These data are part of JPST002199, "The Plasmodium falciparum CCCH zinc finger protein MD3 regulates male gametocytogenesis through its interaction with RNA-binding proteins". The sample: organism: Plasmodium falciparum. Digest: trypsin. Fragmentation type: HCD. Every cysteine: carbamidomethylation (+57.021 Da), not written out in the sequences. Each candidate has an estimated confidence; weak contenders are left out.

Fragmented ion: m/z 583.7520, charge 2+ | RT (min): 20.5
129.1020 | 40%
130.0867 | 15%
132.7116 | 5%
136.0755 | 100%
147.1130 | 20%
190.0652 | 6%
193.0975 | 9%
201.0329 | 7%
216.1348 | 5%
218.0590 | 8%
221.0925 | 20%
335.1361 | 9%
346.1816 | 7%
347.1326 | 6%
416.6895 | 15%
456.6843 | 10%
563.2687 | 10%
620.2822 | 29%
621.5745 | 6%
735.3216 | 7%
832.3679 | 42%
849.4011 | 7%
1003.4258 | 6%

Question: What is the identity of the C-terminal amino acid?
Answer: K = lysine.

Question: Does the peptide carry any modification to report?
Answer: The answer is no.

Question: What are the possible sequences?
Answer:
- YGNPDGPGMMK (confidence 0.99)

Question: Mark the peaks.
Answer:
y1-H2O: 129.1020
y1-NH3: 130.0867
Y immonium: 136.0755
y1: 147.1130
a2: 193.0975
b2: 221.0925
b3: 335.1361
y8++: 416.6895
y5: 563.2687
y7: 735.3216
y8: 832.3679
y10: 1003.4258

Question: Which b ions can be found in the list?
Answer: b2 and b3.